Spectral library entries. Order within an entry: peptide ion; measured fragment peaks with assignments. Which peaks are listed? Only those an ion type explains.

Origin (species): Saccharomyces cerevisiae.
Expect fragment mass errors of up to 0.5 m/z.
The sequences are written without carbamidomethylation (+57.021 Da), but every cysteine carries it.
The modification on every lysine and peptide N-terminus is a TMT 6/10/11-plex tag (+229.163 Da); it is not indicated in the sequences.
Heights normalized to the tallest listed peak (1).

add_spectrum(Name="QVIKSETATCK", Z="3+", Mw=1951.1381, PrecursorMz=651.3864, peaks=[(330.16,0.099,"a(1)"),(355.19,0.130,"y(4)^2"),(358.17,0.269,"b(1)"),(376.18,0.125,"y(1)"),(457.19,0.197,"b(2)"),(464.37,0.243,"b(4)^2"),(507.74,0.199,"b(5)^2"),(536.25,0.234,"y(2)"),(572.43,1.000,"b(6)^2"),(623.08,0.424,"b(7)^2"),(637.32,0.395,"y(3)"),(645.41,0.865,"prec-18^3"),(658.30,0.116,"b(8)^2"),(692.21,0.277,"y(8)^2"),(708.54,0.209,"y(4) or b(9)^2"),(748.30,0.289,"y(9)^2"),(798.17,0.929,"y(10)^2"),(809.45,0.442,"y(5)"),(1025.61,0.188,"y(7)")])
Reliability: confident

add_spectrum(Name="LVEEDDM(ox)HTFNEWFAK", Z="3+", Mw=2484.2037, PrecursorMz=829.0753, peaks=[(376.24,0.377,"y(1)"),(447.23,0.453,"y(2)"),(594.32,0.856,"y(3)"),(595.36,0.232,"y(3) iso1"),(636.60,0.264,"y(8)^2"),(649.31,0.262,"b(9)-18^2"),(658.80,0.276,"b(9)^2"),(778.78,0.675,"y(10)^2"),(780.48,0.747,"y(4)"),(789.16,0.507,"b(11)^2"),(815.61,0.716,"b(5)"),(816.48,0.295,"b(5) iso1"),(853.80,1.000,"b(12)^2"),(909.52,0.267,"y(5)"),(930.53,0.612,"b(6)"),(931.55,0.270,"b(6) iso1"),(946.47,0.302,"b(13)^2"),(1020.16,0.465,"b(14)^2"),(1023.44,0.713,"y(6)")])
Reliability: confident

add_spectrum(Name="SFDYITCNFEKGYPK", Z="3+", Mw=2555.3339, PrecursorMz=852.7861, peaks=[(473.26,0.649,"y(2)"),(525.91,0.265,"y(5)^2"),(579.25,0.704,"b(3)"),(580.23,0.191,"b(3) iso1"),(693.34,0.221,"y(4)"),(720.95,1.000,"y(8)^2"),(742.43,0.193,"b(4)"),(800.90,0.194,"y(9)^2"),(932.55,0.262,"b(11)^2"),(961.16,0.263,"b(12)^2"),(1042.91,0.808,"b(13)^2")])
Reliability: confident

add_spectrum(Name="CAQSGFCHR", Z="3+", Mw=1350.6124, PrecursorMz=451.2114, peaks=[(309.99,0.078,"y(4)^2"),(312.13,0.050,"y(2)"),(329.72,0.104,"b(4)-18^2 or y(5)-18^2"),(338.53,0.162,"y(5)^2 or b(4)^2"),(358.08,0.116,"b(5)-18^2"),(382.11,0.149,"y(6)^2"),(390.02,0.084,"b(1)"),(433.24,0.153,"a(2)"),(440.79,0.045,"b(6)^2"),(445.30,1.000,"prec-18^3"),(461.07,0.147,"b(2)"),(472.12,0.208,"y(3)"),(473.16,0.039,"y(3) iso1"),(589.20,0.228,"b(3) or b(8)^2"),(619.28,0.127,"y(4)"),(676.10,0.233,"y(5) or b(4)"),(733.35,0.103,"b(5)"),(763.28,0.205,"y(6)"),(764.25,0.035,"y(6) iso1")])
Reliability: confident